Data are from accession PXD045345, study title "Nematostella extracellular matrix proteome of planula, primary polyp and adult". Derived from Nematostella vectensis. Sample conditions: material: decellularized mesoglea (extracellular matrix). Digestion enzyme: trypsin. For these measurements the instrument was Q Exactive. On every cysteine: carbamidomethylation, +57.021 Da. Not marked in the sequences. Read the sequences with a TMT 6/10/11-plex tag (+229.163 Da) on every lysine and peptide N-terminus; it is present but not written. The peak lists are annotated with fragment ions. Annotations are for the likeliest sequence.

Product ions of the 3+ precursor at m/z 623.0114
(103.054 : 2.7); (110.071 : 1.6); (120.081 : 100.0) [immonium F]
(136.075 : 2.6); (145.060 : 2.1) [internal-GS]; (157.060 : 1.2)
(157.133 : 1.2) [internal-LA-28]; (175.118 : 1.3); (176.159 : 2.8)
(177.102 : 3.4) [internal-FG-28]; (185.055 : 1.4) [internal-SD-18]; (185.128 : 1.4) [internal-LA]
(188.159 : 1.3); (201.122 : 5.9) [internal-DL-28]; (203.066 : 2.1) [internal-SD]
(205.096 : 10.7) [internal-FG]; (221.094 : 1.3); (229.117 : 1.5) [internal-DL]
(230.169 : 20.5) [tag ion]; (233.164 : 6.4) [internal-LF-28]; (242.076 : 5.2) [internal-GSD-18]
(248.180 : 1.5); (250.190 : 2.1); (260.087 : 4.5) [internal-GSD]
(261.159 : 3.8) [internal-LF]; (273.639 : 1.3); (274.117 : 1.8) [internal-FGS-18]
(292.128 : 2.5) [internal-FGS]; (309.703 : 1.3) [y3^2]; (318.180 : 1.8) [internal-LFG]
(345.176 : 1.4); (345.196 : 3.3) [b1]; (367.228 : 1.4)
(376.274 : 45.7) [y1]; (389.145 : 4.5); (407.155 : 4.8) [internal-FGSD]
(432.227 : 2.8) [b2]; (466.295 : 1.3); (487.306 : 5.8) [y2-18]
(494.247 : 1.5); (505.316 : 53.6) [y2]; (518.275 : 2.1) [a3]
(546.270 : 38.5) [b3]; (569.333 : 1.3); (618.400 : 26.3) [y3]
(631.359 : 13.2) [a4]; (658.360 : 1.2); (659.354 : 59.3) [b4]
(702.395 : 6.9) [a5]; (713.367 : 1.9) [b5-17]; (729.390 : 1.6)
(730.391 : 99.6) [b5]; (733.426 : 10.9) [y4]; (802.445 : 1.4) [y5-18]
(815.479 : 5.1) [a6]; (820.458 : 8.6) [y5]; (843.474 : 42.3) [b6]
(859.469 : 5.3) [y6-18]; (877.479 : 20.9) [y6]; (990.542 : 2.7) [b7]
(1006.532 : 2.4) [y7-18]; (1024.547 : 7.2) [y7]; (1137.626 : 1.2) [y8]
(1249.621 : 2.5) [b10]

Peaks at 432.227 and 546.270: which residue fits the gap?
A residue mass of 114.043, that of asparagine (N), matches the observed gap of 114.043.

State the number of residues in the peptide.
It has 13 residues.

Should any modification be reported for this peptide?
The answer is no.

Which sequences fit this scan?
DSNLALFGSDLEK 99%

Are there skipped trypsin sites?
None present.

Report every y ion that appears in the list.
y1, y2, y3, y4, y5, y6, y7 and y8.